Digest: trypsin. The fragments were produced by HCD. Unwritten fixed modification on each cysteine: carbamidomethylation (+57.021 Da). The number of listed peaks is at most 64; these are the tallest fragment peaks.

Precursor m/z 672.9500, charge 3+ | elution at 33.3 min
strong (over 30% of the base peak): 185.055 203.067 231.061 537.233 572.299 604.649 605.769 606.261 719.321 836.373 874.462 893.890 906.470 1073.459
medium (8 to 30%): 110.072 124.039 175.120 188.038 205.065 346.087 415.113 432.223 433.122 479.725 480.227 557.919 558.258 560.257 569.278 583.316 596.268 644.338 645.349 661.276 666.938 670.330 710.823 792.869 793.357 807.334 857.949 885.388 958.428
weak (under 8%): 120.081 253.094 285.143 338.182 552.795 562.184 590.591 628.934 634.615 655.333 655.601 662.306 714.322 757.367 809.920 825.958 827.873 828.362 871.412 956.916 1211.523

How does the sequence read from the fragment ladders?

Charge 3+ and m/z 672.9500 put the neutral mass of the precursor at 2015.828 Da.

Starting from water plus a proton (19.018), the y series reads from the C-terminus:
y1 175.120: +156.102 = R
y3 432.223: +257.103 = a gap consistent with A + W, or C(+57.02) + P, or E + Q
y4 569.278: +137.055 = H
y5 670.330: +101.052 = T
y6 757.367: +87.037 = S
y7 871.412: +114.045 = N
y8 958.428: +87.016 = S
y9 1073.459: +115.031 = possibly D
Last y -> MH+ (whole peptide): 943.38 = residues left unassigned

b ladder (N-terminus first), start = proton (1.007):
b2 231.061: +230.054 = possibly D + D
b3 346.087: +115.026 = D
b4 433.122: +87.035 = S

Between the cleavages of b 433.122 and y 1073.459, by the precursor mass: 511.26 = residues left unassigned

Result: <gap 230.054>DS<gap 511.26><gap 115.031>SNSTH<gap 257.103>R, incomplete where a mass is shown.

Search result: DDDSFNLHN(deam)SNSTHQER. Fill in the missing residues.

Gap 230.054 -> DD (230.054)
Gap 511.26 -> FNLH (511.254)
Gap 115.031 -> N(deam) (115.027)
Gap 257.103 -> QE (257.101)
Whole peptide: calculated 2015.821 Da, measured 2015.828.

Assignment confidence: 0.99
Assignments:
m/z 175.12: y1
m/z 432.22: y3
m/z 569.28: y4
m/z 285.14: y4++
m/z 670.33: y5
m/z 757.37: y6
m/z 871.41: y7
m/z 958.43: y8
m/z 479.73: y8++
m/z 1073.46: y9
m/z 537.23: y9++
m/z 605.77: y10++
m/z 662.31: y11++
m/z 719.32: y12++
m/z 792.87: y13++
m/z 836.37: y14++
m/z 557.92: y14+++
m/z 893.89: y15++
m/z 231.06: b2
m/z 346.09: b3
m/z 433.12: b4
m/z 710.82: y12-NH3++
m/z 827.87: y14-NH3++
m/z 885.39: y15-NH3++
m/z 415.11: b4-H2O
m/z 562.18: b5-H2O
m/z 203.07: a2
m/z 666.94: prec-H2O+++
m/z 253.09: HN(deam) internal
m/z 110.07: immonium H
m/z 120.08: immonium F
m/z 480.23: y8++ M+1
m/z 558.26: y14+++ M+1